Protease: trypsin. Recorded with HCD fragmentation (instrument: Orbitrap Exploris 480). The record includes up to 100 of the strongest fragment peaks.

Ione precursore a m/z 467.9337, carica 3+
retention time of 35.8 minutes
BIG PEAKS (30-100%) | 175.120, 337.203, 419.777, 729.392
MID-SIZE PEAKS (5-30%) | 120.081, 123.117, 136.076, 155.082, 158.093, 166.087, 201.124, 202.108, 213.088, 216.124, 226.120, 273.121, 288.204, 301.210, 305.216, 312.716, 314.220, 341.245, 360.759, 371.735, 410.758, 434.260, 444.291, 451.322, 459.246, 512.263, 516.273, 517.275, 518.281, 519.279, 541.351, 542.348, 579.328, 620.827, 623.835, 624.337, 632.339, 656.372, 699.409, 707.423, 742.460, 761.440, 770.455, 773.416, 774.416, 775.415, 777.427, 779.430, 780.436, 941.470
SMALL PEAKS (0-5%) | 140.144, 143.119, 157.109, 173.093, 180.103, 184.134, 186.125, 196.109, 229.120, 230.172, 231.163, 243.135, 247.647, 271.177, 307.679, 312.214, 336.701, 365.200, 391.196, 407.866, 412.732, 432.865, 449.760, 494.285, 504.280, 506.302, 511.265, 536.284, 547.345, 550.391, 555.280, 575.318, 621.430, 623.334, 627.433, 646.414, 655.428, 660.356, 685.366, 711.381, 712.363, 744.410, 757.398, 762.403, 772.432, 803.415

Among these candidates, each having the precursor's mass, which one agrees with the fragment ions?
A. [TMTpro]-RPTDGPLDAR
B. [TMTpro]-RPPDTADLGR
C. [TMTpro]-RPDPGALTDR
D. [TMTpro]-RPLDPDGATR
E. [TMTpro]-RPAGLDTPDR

Selected: C, [TMTpro]-RPDPGALTDR.

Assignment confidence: 0.99
Annotated peaks: 157.11 [y1-18]; 158.09 [y1-17]; 175.12 [y1]; 226.12 [internal-PGA]; 231.16 [b1^2+]; 271.18 [b2-17^2+]; 273.12 [y2-17]; 305.22 [tag ion]; 337.20 [b3^2+]; 365.20 [y7^2+]; 391.20 [y3]; 449.76 [b6^2+]; 504.28 [y4]; 506.30 [b7^2+]; 555.28 [internal-PGALTD]; 575.32 [y5]; 632.34 [y6]; 656.37 [b3-17]; 711.38 [y7-18]; 712.36 [y7-17]; 729.39 [y7]; 742.46 [a4]; 770.46 [b4]; 941.47 [y9]